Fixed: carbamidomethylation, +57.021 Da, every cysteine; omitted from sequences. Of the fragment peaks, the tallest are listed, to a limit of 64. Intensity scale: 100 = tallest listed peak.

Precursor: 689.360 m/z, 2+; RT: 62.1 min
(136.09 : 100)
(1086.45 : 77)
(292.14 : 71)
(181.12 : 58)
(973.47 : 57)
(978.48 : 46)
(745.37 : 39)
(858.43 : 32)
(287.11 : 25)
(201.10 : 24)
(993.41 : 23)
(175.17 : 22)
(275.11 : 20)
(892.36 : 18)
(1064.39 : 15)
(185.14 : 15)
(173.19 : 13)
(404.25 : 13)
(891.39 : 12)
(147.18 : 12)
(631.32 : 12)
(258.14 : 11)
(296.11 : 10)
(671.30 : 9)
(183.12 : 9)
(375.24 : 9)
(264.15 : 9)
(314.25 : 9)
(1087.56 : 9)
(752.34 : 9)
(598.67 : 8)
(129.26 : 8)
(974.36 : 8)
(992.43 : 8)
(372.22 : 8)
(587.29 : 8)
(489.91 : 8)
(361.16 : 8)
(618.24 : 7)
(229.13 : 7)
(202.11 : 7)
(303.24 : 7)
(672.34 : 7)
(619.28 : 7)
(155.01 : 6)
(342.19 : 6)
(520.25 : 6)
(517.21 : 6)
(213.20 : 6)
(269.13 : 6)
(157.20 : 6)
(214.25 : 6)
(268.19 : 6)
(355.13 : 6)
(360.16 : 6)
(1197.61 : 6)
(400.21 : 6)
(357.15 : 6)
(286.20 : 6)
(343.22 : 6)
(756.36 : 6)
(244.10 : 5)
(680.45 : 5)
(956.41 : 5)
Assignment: YQIDINNLTQR - confident
Calculated monoisotopic mass: 1376.7048 Da
Bond coverage: 9 of 10
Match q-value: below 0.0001
Explained peaks:
(136.09 : 100) (unassigned)
(1086.45 : 77) (y9)
(292.14 : 71) (b2)
(181.12 : 58) (unassigned)
(973.47 : 57) (y8)
(978.48 : 46) (unassigned)
(745.37 : 39) (y6)
(858.43 : 32) (y7)
(287.11 : 25) (unassigned)
(201.10 : 24) (unassigned)
(993.41 : 23) (unassigned)
(175.17 : 22) (y1)
(275.11 : 20) (b2-NH3)
(892.36 : 18) (unassigned)
(1064.39 : 15) (unassigned)
(185.14 : 15) (unassigned)
(173.19 : 13) (unassigned)
(404.25 : 13) (y3)
(891.39 : 12) (unassigned)
(147.18 : 12) (unassigned)
(631.32 : 12) (y5)
(258.14 : 11) (unassigned)
(296.11 : 10) (unassigned)
(671.30 : 9) (unassigned)
(183.12 : 9) (unassigned)
(375.24 : 9) (unassigned)
(264.15 : 9) (a2)
(314.25 : 9) (unassigned)
(1087.56 : 9) (y9 isotope)
(752.34 : 9) (unassigned)
(598.67 : 8) (unassigned)
(129.26 : 8) (unassigned)
(974.36 : 8) (y8 isotope)
(992.43 : 8) (unassigned)
(372.22 : 8) (unassigned)
(587.29 : 8) (unassigned)
(489.91 : 8) (unassigned)
(361.16 : 8) (unassigned)
(618.24 : 7) (unassigned)
(229.13 : 7) (unassigned)
(202.11 : 7) (unassigned)
(303.24 : 7) (y2)
(672.34 : 7) (unassigned)
(619.28 : 7) (unassigned)
(155.01 : 6) (unassigned)
(342.19 : 6) (unassigned)
(520.25 : 6) (b4)
(517.21 : 6) (y4)
(213.20 : 6) (unassigned)
(269.13 : 6) (unassigned)
(157.20 : 6) (y1-H2O)
(214.25 : 6) (unassigned)
(268.19 : 6) (unassigned)
(355.13 : 6) (unassigned)
(360.16 : 6) (unassigned)
(1197.61 : 6) (y10-NH3)
(400.21 : 6) (unassigned)
(357.15 : 6) (unassigned)
(286.20 : 6) (y2-NH3)
(343.22 : 6) (unassigned)
(756.36 : 6) (unassigned)
(244.10 : 5) (unassigned)
(680.45 : 5) (precursor-H2O(2+))
(956.41 : 5) (unassigned)

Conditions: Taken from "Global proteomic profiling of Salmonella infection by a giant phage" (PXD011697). The sample was prepared from Salmonella phage SPN3US. The sample: material: cells; medium: M9CA medium with glucose. Protein digestion was performed with trypsin. The instrument used was Orbitrap Fusion Lumos. The fragment scans are low resolution (about ±0.5 m/z).